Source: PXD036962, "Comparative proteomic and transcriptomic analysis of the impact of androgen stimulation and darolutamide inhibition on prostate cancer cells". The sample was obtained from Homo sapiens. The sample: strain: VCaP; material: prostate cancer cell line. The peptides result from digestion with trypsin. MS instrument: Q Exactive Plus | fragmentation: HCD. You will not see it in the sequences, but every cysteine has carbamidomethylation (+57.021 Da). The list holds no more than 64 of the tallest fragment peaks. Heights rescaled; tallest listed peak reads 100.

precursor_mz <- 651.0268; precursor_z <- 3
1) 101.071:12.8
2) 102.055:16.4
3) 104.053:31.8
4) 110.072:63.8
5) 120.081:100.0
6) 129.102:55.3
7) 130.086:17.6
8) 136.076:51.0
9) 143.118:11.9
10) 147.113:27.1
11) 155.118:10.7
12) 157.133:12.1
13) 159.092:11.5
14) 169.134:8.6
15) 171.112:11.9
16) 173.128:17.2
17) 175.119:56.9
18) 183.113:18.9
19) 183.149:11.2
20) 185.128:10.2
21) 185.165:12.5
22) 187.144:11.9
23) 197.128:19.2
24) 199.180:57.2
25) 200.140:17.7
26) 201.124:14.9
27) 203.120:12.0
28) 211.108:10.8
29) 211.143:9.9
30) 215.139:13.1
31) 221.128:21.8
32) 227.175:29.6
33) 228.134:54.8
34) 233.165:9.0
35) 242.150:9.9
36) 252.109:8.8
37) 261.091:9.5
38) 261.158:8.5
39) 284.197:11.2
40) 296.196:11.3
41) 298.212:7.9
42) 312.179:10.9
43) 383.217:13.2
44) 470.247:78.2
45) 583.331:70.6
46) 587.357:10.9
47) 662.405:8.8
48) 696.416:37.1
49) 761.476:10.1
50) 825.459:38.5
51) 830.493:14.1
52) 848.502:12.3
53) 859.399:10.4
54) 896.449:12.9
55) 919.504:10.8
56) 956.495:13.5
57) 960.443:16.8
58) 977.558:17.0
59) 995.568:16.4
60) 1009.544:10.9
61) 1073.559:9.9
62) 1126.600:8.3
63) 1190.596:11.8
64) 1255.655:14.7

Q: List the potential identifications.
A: LLALHNVSFMELLSAHR
Chance of being right: 99%

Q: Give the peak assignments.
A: 175.119 -> y1 +R, 312.179 -> y2 +H, 383.217 -> y3 +A, 470.247 -> y4 +S, 583.331 -> y5 +L, 696.416 -> y6 +L, 825.459 -> y7 +E, 956.495 -> y8 +M, 1190.596 -> y10 +SF, 919.504 -> y16^2, 227.175 -> b2 +LL, 298.212 -> b3 +A, 662.405 -> b6 +LHN, 761.476 -> b7 +V, 848.502 -> b8 +S, 995.568 -> b9 +F, 1126.600 -> b10 +M, 1255.655 -> b11 +E, 830.493 -> b8-H2O, 977.558 -> b9-H2O, 199.180 -> a2, 157.133 -> int(LA-CO), 173.128 -> int(LS-CO), 183.113 -> int(LS-H2O), 185.128 -> int(LA), 201.124 -> int(LS), 252.109 -> int(HN), 261.091 -> int(ME), 102.055 -> imm(E), 104.053 -> imm(M), 110.072 -> imm(H), 120.081 -> imm(F)

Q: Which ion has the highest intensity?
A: That's imm(F) at m/z 120.081, in other words the immonium ion of phenylalanine.

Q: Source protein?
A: Protein PML (PML, P29590), residues 797 to 813.